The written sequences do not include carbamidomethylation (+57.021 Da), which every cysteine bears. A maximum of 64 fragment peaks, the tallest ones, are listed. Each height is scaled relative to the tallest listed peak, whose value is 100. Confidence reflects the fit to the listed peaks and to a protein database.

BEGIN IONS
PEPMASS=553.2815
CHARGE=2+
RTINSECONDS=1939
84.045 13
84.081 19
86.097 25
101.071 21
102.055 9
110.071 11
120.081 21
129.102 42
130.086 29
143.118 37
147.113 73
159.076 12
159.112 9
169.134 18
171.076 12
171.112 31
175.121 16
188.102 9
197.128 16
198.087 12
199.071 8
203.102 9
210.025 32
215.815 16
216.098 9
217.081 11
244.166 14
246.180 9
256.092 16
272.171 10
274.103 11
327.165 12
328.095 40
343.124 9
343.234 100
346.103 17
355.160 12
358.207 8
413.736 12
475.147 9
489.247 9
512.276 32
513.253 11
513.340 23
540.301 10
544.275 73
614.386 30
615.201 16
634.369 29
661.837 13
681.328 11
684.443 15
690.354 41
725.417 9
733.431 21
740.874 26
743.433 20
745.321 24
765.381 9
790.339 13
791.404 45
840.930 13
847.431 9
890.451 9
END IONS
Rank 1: QSM(ox)ETGLPVK
Confidence in the match: 0.99
Formula: C46H80N12O17S
Calculated mass: 1104.5485 Da
Backbone bonds with an ion: 8 of 9
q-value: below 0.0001
Observed mass: 1104.548 Da
Order not shown by the fragments: G6-L7
Peak labels:
- 343.23: y3
- 147.11: y1
- 544.28: p-H2O++
- 129.10: y1-H2O
- 614.39: y6
- 130.09: y1-NH3
- 86.10: immonium L/I
- 745.32: b7-H2O
- 513.34: y5
- 101.07: a1
- 743.43: y7
- 84.08: immonium K-NH3
- 346.10: b3-NH3
- 84.05: immonium E-H2O
- 198.09: b2-H2O
- 216.10: b2
- 725.42: y7-H2O
- 102.06: immonium E
- 246.18: y2
- 188.10: a2
- 475.15: b4-NH3
- 489.25: y9++
- 890.45: y8
- 199.07: b2-NH3

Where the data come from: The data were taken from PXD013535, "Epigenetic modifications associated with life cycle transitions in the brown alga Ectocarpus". Sample: Ectocarpus siliculosus. Sample details: strain: Ec32; material: histones from isolated nuclei; extract: acid-extracted histones, SDS-PAGE gel band, protease digest. The protein sample was treated with trypsin for digestion. Peptides were fragmented with HCD and the spectra were recorded on Q Exactive HF-X.